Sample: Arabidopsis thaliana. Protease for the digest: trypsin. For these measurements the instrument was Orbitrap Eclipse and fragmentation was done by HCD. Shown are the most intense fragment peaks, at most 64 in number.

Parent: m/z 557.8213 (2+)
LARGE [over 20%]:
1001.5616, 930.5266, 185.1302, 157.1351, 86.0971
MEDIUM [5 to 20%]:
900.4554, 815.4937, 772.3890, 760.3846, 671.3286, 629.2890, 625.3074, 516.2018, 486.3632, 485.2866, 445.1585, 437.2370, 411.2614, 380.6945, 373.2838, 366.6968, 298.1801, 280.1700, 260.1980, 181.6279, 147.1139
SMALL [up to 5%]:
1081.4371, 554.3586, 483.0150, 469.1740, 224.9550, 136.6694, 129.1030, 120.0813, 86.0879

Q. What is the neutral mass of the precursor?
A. 1113.628 Da, which is the difference m/z − 1.00728 multiplied by 2.

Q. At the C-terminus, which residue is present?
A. K = lysine.

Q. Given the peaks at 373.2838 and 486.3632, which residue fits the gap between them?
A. The interval measures 113.0794 and matches leucine or isoleucine (L/I), residue mass 113.0841.

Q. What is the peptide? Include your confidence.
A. IADDDVILIK [very strong]

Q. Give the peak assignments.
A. imm. L/I 86.0971, y1-H2O 129.1030, y1 147.1139, a2 157.1351, b2 185.1302, y2 260.1980, y3 373.2838, internal DDDV 445.1585, y4 486.3632, b6 629.2890, y7 815.4937, y8 930.5266, y9 1001.5616

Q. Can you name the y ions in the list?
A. y1, y2, y3, y4, y7, y8 and y9.

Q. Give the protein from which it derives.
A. T-complex protein 1 subunit alpha (CCT1, P28769), residues 359 to 368; the same sequence is also encoded elsewhere (other genes: 1).